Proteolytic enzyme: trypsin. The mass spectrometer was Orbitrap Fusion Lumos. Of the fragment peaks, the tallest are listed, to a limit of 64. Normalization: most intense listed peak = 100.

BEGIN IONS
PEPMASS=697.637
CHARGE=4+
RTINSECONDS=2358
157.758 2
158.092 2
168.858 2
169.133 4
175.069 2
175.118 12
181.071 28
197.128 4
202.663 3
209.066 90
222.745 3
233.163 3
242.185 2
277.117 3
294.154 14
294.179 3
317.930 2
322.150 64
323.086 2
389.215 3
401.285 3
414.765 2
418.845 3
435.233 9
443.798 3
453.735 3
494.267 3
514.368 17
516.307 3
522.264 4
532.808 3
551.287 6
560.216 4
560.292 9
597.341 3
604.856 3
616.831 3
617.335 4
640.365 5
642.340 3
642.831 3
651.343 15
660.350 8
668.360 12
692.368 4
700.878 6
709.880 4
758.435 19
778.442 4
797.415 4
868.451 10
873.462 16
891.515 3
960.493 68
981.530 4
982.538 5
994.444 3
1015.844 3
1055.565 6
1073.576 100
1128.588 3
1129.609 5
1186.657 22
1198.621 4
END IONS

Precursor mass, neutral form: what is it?
The expression (m/z − 1.00728) × 4 evaluates to 2786.519 Da.

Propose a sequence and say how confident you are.
GGIRFHHTVNLSVLKFLAFEQVFK [0.99]

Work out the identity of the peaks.
197.128 -> y3++; 294.179 -> y2+; 453.735 -> b8++; 494.267 -> b9-H2O++; 551.287 -> b10-H2O++; 560.292 -> b10++; 616.831 -> b11++; 617.335 -> b11++ 13C; 640.365 -> a6+; 660.350 -> b12++; 668.360 -> b6+; 700.878 -> b13-H2O++; 709.880 -> b13++; 778.442 -> y13++; 797.415 -> y6+; 868.451 -> y7+; 981.530 -> y8+

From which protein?
Glutamate dehydrogenase (Fjoh_0708, A5FM33), residues 91 to 114.

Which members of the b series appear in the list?
b6, b8, b10, b11, b12 and b13.